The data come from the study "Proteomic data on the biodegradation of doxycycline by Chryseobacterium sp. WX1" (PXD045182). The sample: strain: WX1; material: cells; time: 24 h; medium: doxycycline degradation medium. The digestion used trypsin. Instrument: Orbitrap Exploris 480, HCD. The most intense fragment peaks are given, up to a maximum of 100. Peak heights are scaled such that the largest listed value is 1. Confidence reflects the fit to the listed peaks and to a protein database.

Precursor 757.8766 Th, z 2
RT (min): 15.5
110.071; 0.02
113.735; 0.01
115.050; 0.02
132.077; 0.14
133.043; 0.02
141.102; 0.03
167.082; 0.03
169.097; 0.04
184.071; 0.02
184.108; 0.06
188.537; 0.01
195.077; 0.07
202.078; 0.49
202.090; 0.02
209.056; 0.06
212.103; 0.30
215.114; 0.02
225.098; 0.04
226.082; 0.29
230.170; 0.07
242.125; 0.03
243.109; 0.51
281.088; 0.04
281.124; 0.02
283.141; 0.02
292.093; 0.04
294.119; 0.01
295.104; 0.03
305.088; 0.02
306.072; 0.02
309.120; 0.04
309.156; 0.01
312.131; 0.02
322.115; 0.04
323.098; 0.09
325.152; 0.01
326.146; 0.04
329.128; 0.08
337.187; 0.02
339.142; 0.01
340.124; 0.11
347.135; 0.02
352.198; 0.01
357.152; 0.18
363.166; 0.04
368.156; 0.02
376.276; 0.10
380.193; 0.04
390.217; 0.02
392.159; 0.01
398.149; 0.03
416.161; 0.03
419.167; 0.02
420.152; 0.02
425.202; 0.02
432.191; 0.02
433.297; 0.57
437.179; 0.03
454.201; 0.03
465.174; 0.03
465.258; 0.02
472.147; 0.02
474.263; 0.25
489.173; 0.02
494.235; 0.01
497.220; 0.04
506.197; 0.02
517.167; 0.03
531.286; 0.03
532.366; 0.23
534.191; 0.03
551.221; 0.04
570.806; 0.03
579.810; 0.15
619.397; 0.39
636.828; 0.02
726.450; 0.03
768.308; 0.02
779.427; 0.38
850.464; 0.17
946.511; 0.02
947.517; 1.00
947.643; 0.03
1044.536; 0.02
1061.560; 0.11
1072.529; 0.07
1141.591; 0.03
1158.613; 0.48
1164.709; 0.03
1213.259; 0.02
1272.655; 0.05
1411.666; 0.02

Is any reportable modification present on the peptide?
Yes, list carbamidomethylation on C8 and a TMT 6/10/11-plex tag on K12.

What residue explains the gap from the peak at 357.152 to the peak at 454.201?
Peak-to-peak difference 97.049; matches proline (P), residue mass 97.053.

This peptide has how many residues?
Length: 12 residues.

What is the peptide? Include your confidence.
{"NQNPNPAC[Carbamidomethyl]SVGK[TMT6plex]": "fairly confident"}

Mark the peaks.
133.043 immonium C(cam); 141.102 int PA-CO; 169.097 int PA; 184.108 int NP-CO; 212.103 int NP; 215.114 a2; 225.098 b2-H2O; 226.082 b2-NH3; 230.170 cleaved tag; 243.109 b2; 283.141 int NPA; 309.156 int PNP; 326.146 int NPN; 329.128 int PAC[Carbamidomethyl]; 339.142 b3-H2O; 340.124 b3-NH3; 347.135 int C[Carbamidomethyl]SV; 357.152 b3; 376.276 y1; 380.193 int PNPA; 416.161 int PAC[Carbamidomethyl]S; 433.297 y2; 437.179 b4-NH3; 454.201 b4; 465.258 y7-H2O²⁺; 474.263 y7²⁺; 531.286 y8²⁺; 532.366 y3; 551.221 b5-NH3; 570.806 y9-H2O²⁺; 579.810 y9²⁺; 619.397 y4; 636.828 y10²⁺; 779.427 y5; 850.464 y6; 947.517 y7; 1044.536 y8-NH3; 1061.560 y8; 1141.591 y9-NH3; 1158.613 y9; 1272.655 y10